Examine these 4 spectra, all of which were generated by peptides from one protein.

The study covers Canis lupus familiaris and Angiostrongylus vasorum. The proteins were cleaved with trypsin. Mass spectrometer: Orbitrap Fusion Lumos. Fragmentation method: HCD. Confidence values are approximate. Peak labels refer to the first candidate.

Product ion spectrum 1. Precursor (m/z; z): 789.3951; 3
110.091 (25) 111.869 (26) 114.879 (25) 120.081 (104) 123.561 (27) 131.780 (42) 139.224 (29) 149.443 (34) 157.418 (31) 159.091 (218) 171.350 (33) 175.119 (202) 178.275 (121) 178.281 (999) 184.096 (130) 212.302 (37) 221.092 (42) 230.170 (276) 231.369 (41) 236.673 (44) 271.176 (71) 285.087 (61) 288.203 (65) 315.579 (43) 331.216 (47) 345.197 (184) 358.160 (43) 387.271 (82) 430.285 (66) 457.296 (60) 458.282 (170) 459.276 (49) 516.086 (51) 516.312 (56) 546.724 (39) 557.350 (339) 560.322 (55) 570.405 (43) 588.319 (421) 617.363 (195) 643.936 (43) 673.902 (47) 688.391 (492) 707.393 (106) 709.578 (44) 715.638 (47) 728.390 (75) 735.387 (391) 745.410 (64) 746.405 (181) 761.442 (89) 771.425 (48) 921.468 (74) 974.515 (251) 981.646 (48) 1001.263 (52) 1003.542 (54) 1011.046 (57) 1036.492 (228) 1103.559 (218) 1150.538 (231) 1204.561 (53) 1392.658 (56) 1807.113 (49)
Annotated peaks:
y1 +R: 175.119
y2 +L: 288.203
y3 +V: 387.271
y4 +E: 516.312
y5 +T: 617.363
y6 +E: 746.405
y7 +K(+100.02): 974.515
y8 +E: 1103.559
b1 +(+229.16)-T: 331.216
b2 +Q: 459.276
b3 +E: 588.319
b4 +F: 735.387
b5 +W: 921.468
b6 +D: 1036.492
b7 +N: 1150.538
b9 +LE: 1392.658
y2-NH3: 271.176
y6-H2O: 728.390
a3: 560.322
a4: 707.393
internal-EK(+100.02): 358.160
immonium F: 120.081
immonium W: 159.091
cleaved tag: 230.170
Match: (+229.16)-TQEFWDNLEK(+100.02)ETEVLR
Reliability: high, 90%
Runners-up: none found

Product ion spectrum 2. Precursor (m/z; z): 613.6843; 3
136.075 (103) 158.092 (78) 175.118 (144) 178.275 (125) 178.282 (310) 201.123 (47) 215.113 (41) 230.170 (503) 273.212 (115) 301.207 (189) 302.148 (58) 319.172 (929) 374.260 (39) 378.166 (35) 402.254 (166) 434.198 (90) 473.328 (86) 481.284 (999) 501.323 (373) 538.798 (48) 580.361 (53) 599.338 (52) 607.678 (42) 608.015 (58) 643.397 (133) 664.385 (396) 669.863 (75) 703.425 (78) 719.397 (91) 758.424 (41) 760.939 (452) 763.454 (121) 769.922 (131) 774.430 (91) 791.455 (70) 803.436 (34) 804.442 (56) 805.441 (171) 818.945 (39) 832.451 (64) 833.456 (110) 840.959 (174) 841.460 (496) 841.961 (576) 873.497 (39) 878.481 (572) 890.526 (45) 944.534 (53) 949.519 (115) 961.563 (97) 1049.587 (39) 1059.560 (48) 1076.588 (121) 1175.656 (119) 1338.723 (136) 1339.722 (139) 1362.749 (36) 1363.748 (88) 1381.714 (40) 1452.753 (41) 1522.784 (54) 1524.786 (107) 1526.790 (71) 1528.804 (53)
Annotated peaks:
y1 +R: 175.118
y3 +SG: 319.172
y4 +D: 434.198
y5 +K(+229.16): 791.455
y6 +V: 890.526
y7 +A: 961.563
y7²⁺: 481.284
y8 +D: 1076.588
y8²⁺: 538.798
y9 +V: 1175.656
y10 +Y: 1338.723
y10²⁺: 669.863
y11²⁺ +V: 719.397
y12²⁺ +T: 769.922
b1 +(+229.16)-A: 301.207
b2 +T: 402.254
b3 +V: 501.323
b4 +Y: 664.385
b5 +V: 763.454
b6 +D: 878.481
b7 +A: 949.519
b9²⁺ +VK(+229.16): 703.425
b10²⁺ +D: 760.939
y1-NH3: 158.092
y2-NH3: 215.113
y3-NH3: 302.148
y5-NH3: 774.430
y6-NH3: 873.497
y7-NH3: 944.534
y8-NH3: 1059.560
a1: 273.212
a2: 374.260
a3: 473.328
precursor-H2O³⁺: 607.678
internal-TV: 201.123
internal-YVD: 378.166
internal-DAVK(+229.16): 643.397
immonium Y: 136.075
cleaved tag: 230.170
precursor-H2O³⁺ iso1: 608.015
y10 iso1: 1339.722
Match: (+229.16)-ATVYVDAVK(+229.16)DSGR
Reliability: very high, 99%
Runners-up: none found

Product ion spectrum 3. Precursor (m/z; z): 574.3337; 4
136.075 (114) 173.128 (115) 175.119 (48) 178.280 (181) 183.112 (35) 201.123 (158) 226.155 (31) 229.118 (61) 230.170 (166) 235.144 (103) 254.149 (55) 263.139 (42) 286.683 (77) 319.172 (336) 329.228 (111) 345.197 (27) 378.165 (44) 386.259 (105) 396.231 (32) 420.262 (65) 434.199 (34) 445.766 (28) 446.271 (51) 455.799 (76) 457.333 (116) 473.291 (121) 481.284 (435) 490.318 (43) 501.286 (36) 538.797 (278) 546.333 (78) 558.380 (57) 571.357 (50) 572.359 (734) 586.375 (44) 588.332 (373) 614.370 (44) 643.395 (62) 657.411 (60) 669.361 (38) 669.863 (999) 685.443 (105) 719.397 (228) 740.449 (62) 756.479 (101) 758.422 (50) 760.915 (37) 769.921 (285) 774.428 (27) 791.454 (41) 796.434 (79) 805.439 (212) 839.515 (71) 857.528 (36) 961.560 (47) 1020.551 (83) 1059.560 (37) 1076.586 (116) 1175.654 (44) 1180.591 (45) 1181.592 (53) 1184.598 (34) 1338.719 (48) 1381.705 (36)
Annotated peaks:
y1 +R: 175.119
y3 +SG: 319.172
y4 +D: 434.199
y5 +K(+229.16): 791.454
y5²⁺: 396.231
y6²⁺ +V: 445.766
y7 +A: 961.560
y7²⁺: 481.284
y8 +D: 1076.586
y8²⁺: 538.797
y9 +V: 1175.654
y9²⁺: 588.332
y10 +Y: 1338.719
y10²⁺: 669.863
y11²⁺ +V: 719.397
y12²⁺ +T: 769.921
y13²⁺ +A: 805.439
b2 +VK(+229.16): 457.333
b3 +D: 572.359
b3²⁺: 286.683
b4 +L: 685.443
b5 +A: 756.479
b6 +T: 857.528
y5-NH3: 774.428
y8-NH3: 1059.560
y12-H2O²⁺: 760.915
y13-H2O²⁺: 796.434
b6-H2O: 839.515
b6-H2O²⁺: 420.262
internal-TV-CO: 173.128
internal-TV-H2O: 183.112
internal-TV: 201.123
internal-DL: 229.118
internal-VY-CO: 235.144
internal-VY: 263.139
internal-YVD: 378.165
internal-K(+229.16)D: 473.291
internal-K(+229.16)DL: 586.375
internal-DAVK(+229.16): 643.395
internal-K(+229.16)DLA: 657.411
immonium Y: 136.075
cleaved tag: 230.170
Match: VK(+229.16)DLATVYVDAVK(+229.16)DSGR
Reliability: very high, 99%
Runners-up: none found

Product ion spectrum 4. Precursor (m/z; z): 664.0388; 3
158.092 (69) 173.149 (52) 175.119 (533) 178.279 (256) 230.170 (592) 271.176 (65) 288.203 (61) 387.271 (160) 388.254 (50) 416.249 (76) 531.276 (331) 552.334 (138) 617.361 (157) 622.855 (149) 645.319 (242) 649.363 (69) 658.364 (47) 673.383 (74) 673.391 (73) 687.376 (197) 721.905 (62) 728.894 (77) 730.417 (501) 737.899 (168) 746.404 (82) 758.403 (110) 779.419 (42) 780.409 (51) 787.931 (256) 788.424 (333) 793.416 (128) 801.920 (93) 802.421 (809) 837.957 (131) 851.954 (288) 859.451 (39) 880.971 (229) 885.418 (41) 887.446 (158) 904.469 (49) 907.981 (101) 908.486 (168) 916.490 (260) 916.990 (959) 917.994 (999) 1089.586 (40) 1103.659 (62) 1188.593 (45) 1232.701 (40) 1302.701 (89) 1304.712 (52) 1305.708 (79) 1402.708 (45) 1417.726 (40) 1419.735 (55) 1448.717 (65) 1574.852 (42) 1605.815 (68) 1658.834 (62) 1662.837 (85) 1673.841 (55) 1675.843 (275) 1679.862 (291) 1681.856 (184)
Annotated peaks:
y1 +R: 175.119
y2 +L: 288.203
y3 +V: 387.271
y5 +TE: 617.361
y6 +E: 746.404
y7 +K(+229.16): 1103.659
y7²⁺: 552.334
y8 +E: 1232.701
y9²⁺ +L: 673.391
y10²⁺ +N: 730.417
y11 +D: 1574.852
y11²⁺: 787.931
b1 +(+229.16)-W: 416.249
b2 +D: 531.276
b3 +N: 645.319
b4 +L: 758.403
b5 +E: 887.446
b6²⁺ +K(+229.16): 622.855
b7²⁺ +E: 687.376
b8²⁺ +T: 737.899
b9²⁺ +E: 802.421
b10²⁺ +V: 851.954
y1-NH3: 158.092
y2-NH3: 271.176
y10-NH3²⁺: 721.905
y11-NH3²⁺: 779.419
b8-H2O²⁺: 728.894
b9-H2O²⁺: 793.416
a1: 388.254
a5: 859.451
precursor-NH3³⁺: 658.364
cleaved tag: 230.170
Match: (+229.16)-WDNLEK(+229.16)ETEVLR
Reliability: very high, 99%
Runners-up: none found

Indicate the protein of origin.
Apolipoprotein A-I (APOA1, P02648, Canis lupus).

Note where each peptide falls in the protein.
VKDLATVYVDAVKDSGR (34-50), ATVYVDAVKDSGR (38-50), TQEFWDNLEKETEVLR (91-106), WDNLEKETEVLR (95-106).

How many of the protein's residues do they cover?
12% of the protein: 33 of 266 residues.